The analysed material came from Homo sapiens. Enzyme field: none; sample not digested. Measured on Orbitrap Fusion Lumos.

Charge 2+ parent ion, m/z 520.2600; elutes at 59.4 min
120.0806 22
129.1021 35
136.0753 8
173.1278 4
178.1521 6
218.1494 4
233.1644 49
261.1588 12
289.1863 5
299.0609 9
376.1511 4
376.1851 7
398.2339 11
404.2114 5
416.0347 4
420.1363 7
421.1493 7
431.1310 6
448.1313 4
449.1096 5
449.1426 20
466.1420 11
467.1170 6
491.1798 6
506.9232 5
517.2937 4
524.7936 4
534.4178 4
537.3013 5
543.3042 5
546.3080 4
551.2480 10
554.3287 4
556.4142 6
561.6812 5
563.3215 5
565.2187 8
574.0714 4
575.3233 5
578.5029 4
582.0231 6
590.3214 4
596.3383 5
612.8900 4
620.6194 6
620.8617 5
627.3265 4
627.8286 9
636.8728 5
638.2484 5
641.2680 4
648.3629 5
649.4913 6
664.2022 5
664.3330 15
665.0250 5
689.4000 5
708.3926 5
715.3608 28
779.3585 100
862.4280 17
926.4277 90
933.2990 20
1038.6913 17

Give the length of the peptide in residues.
Residues: 9.

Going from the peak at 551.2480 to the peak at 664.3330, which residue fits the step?
Spacing 113.0850 -> leucine or isoleucine (L/I), residue mass 113.0841.

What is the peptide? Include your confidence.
{"IFDLM(+15.99)DAKA": "confident, 99%"}

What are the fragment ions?
mz,ion
120.08,F immonium
218.15,y(2)
233.16,a(2)
261.16,b(2)
289.19,y(3)
376.15,int DLM(+15.99)
376.19,b(3)
404.21,y(4)
491.18,int DLM(+15.99)D
551.25,y(5)
664.33,y(6)
715.36,y(7)-CH4SO
779.36,y(7)
862.43,y(8)-CH4SO
926.43,y(8)

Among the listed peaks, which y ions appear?
y2, y3, y4, y5, y6, y7 and y8.

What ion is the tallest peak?
You are looking at y(7) at m/z 779.3585, which corresponds to the last 7 residues (DLMDAKA), charge 1+.

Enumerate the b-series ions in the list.
b2 and b3.

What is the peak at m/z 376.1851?
That peak, m/z 376.1851, is b(3): the first 3 residues (IFD), charge 1+.